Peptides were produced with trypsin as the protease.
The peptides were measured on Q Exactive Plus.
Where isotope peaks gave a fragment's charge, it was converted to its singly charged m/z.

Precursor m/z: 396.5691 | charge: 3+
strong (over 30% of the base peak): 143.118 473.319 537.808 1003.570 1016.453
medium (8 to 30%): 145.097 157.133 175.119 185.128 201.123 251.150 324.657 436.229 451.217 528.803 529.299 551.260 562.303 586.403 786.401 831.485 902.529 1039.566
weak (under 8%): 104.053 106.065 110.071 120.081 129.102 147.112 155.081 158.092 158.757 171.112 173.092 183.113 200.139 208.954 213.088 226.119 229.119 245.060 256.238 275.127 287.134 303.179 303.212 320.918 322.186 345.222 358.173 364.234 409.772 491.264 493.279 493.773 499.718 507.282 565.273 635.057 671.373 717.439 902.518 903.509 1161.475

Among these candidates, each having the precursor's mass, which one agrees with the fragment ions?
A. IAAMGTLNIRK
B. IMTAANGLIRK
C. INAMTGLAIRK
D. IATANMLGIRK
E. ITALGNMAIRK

D, that is, IATANMLGIRK. How many b and y ions does each candidate match? 5 for A, 4 for B, 3 for C, 10 for D and 4 for E.

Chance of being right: 0.99
Peak labels:
* 104.053 = immonium M
* 129.102 = y1-H2O
* 147.112 = y1
* 157.133 = a2
* 185.128 = b2
* 200.139 = y3-NH3^2
* 287.134 = internal TAN
* 303.212 = y2
* 358.173 = internal ATAN
* 473.319 = y4
* 493.279 = y9-H2O^2
* 493.773 = y9-NH3^2
* 528.803 = y10-H2O^2
* 529.299 = y10-NH3^2
* 537.808 = y10^2
* 586.403 = y5
* 717.439 = y6
* 831.485 = y7
* 902.529 = y8
* 1003.570 = y9